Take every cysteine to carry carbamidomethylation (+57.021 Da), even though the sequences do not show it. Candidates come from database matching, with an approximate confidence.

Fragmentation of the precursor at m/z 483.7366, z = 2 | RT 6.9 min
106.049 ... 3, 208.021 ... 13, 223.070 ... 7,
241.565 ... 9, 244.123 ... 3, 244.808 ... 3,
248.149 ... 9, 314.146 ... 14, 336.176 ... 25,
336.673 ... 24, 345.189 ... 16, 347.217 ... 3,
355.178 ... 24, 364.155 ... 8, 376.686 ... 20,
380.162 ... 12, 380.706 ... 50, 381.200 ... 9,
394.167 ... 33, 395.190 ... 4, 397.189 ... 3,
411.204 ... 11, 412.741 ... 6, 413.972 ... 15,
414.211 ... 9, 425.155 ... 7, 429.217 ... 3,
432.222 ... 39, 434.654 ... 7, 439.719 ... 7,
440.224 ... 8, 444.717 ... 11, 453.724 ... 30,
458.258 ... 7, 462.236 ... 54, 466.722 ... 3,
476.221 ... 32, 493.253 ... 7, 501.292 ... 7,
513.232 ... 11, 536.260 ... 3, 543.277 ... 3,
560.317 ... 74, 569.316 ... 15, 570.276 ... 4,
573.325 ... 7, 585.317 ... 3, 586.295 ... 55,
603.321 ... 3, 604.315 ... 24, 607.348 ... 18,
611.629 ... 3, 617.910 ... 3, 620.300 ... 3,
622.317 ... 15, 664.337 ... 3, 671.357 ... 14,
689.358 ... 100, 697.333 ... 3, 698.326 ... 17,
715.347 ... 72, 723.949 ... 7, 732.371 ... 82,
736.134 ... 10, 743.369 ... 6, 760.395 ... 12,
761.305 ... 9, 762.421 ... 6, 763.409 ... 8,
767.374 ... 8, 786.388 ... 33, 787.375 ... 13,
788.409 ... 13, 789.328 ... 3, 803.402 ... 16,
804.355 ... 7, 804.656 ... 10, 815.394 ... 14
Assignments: y3 = 432.222 | y4 = 560.317 | y5 = 689.358 | y6 = 760.395 | y6^2 = 380.706 | y3-H2O = 414.211 | y5-H2O = 671.357 | y5-H2O^2 = 336.176 | y5-NH3^2 = 336.673 | y6-NH3 = 743.369
Assignment: [Carbamyl]-YAEKQER
Confidence: 0.90
Modified residues: carbamylation on the N-terminus
Molecular formula: C40H63N13O15
Precursor error: +2.1 ppm
Matched intensity: 28%
Cleavages seen: 4 of 6
Observed mass: 965.459 Da
Stretches of unproven order: Q5-R7

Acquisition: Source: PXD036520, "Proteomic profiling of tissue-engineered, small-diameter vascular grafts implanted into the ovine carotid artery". The biological source of the sample is Ovis aries. Proteomic profiling of biodegradable small-diameter tissue-engineered vascular grafts explanted from the sheep carotid artery after long-term implantation, to find molecular signatures of graft remodelling or failure. Grafts are compared with intact contralateral carotid arteries from the same animals. Protein cleavage by trypsin. The experiment used timsTOF Pro as its mass spectrometer.